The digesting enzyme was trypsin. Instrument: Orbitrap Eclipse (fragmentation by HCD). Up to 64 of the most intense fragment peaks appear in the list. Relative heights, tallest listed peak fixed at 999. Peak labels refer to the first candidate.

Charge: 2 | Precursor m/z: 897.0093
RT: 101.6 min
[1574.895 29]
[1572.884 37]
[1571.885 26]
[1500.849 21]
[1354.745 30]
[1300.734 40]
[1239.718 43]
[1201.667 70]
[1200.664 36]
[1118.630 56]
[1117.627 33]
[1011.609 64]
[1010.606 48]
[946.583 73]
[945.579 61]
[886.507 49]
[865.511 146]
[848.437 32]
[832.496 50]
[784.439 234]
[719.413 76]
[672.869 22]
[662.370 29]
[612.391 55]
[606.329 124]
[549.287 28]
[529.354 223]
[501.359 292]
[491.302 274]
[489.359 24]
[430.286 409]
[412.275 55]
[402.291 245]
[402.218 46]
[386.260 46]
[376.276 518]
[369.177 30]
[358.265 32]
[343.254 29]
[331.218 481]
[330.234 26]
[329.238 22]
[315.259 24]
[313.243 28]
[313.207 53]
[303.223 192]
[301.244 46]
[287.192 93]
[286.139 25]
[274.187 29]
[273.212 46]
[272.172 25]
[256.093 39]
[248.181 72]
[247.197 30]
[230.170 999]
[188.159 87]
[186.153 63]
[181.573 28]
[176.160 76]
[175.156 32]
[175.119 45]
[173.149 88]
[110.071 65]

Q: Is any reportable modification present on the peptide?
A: Yes, a TMT 6/10/11-plex tag on the N-terminus, oxidation on M4 and a TMT 6/10/11-plex tag on K12.

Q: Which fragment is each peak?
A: 230.170 -> cleaved tag, 286.139 -> internal GDL, 303.223 -> a1, 331.218 -> b1, 358.265 -> y1-H2O, 376.276 -> y1, 402.291 -> a2, 412.275 -> b2-H2O, 430.286 -> b2, 491.302 -> y2, 501.359 -> a3, 529.354 -> b3, 606.329 -> y3, 612.391 -> b4-CH4SO, 719.413 -> y4, 784.439 -> b6-CH4SO, 832.496 -> y5, 848.437 -> b6, 945.579 -> y6, 946.583 -> y6 13C, 1010.606 -> b8-CH4SO, 1117.627 -> y8, 1200.664 -> y9-CH4SO

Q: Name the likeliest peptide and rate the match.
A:
1. (tmt)-TVVM(ox)GDLLIDDK(tmt)	99%